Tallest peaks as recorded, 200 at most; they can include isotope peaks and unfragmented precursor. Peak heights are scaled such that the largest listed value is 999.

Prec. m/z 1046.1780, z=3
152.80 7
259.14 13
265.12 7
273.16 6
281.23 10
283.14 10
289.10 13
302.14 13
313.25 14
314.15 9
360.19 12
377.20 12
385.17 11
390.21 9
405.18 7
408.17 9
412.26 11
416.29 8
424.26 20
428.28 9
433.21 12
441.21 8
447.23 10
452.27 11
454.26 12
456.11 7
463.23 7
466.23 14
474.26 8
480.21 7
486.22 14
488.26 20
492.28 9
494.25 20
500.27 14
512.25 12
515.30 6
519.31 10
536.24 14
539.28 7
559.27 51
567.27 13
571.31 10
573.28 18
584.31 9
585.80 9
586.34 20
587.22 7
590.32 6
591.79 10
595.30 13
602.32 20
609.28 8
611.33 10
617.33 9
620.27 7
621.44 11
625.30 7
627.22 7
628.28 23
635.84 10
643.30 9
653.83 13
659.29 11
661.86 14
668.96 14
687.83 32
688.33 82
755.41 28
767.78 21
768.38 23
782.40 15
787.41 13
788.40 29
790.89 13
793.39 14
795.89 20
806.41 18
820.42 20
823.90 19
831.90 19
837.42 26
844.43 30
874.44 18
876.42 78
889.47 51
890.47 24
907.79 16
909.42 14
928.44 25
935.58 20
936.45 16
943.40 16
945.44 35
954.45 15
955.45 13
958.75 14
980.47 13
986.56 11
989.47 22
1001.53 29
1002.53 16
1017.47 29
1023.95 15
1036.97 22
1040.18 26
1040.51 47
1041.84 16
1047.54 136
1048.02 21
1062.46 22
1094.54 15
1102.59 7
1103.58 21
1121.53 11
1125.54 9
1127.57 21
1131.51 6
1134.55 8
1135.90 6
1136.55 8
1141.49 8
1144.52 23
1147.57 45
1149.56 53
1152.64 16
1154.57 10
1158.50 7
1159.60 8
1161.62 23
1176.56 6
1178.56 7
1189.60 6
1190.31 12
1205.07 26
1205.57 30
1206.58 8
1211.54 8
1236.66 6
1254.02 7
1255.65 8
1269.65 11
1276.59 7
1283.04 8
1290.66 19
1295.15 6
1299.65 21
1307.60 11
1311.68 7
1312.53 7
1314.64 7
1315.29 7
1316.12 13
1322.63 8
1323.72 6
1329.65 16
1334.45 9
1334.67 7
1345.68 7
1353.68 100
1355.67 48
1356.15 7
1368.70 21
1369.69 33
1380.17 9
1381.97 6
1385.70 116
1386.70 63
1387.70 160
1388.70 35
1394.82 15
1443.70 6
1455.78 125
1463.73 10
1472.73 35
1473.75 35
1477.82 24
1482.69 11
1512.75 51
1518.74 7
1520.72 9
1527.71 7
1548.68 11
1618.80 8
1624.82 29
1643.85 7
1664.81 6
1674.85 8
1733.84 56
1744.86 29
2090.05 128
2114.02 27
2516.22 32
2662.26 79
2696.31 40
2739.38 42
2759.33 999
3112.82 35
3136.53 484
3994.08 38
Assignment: YTLPPGVDPTQVSSSLSPEGTLTVEAPM[+15.9949]PK with a sodium ion in place of a proton (+21.982 Da); the site is not settled (confidence 40%) or something unlisted (confidence 60%)
Neutral mass: 3135.512 Da
Peak annotations: b3-18 (360.19); y4-64 (424.26); y4 (488.26); b6-18 (611.33); y6 (688.33); y7 (787.41); y9 (1001.53); y9+i (1002.53); parent-18^3 (1040.18); parent-18^3+i (1040.51); y10 (1102.59); y22-18^2 (1127.57); y11 (1159.60); y23^2 (1205.07); y23^2+i (1205.57); b12 (1290.66); y26-18^2 (1322.63); y13-17 (1368.70); y13-17+i (1369.69); y27^2 (1380.17); y13 (1385.70); y13+i (1386.70); y14 (1472.73); y14+i (1473.75); b16 (1664.81); b17-18 (1733.84); y26 (2662.26); y27 (2759.33); parent (3136.53)

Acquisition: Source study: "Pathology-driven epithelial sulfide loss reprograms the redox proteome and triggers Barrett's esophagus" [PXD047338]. Sample origin: Homo sapiens. The sample: material: esophageal biopsy. enzyme=trypsin. Recorded on timsTOF Pro 2.